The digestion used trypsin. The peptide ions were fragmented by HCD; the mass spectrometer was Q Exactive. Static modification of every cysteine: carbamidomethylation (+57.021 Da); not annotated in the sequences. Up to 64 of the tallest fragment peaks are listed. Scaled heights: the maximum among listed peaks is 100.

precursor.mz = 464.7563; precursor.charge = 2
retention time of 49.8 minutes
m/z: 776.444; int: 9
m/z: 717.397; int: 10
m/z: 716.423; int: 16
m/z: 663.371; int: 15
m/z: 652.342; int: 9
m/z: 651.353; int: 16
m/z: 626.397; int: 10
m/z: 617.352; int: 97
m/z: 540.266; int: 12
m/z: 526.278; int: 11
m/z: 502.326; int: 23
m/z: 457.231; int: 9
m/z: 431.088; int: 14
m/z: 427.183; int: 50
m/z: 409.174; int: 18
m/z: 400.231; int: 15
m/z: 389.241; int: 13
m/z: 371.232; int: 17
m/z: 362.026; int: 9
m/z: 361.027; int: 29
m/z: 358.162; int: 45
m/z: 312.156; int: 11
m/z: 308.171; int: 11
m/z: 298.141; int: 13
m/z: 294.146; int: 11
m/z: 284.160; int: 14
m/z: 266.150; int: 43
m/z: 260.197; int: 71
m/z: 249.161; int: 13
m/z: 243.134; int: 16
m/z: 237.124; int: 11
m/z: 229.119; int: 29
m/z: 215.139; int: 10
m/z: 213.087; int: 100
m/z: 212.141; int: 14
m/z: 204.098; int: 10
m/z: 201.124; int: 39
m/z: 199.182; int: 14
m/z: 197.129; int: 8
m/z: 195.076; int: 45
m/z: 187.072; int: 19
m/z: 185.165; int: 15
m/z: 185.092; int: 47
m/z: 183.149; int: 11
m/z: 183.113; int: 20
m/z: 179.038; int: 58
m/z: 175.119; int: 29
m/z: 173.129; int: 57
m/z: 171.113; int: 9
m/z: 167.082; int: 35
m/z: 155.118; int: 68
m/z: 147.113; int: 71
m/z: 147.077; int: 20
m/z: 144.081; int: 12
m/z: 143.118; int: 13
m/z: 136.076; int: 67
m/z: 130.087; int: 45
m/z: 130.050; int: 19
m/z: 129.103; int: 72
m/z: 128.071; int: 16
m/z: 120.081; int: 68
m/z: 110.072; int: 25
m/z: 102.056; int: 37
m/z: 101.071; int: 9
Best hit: (+26.02)-EGVDLEIK
How sure: 70%
Observed mass: 927.498 Da
Matched peaks:
- b2, 213.087
- y5, 617.352
- y1-H2O, 129.103
- y1, 147.113
- y2, 260.197
- b4, 427.183
- a2, 185.092
- DLE internal, 358.162
- y1-NH3, 130.087
- b2-H2O, 195.076
- imm E, 102.056
- y4, 502.326
- b4-H2O, 409.174
- y3-H2O, 371.232
- a1, 128.071
- y6, 716.423
- a3, 284.160
- y3, 389.241
- b5, 540.266
- b3-H2O, 294.146
- b3, 312.156
- VDLE internal, 457.231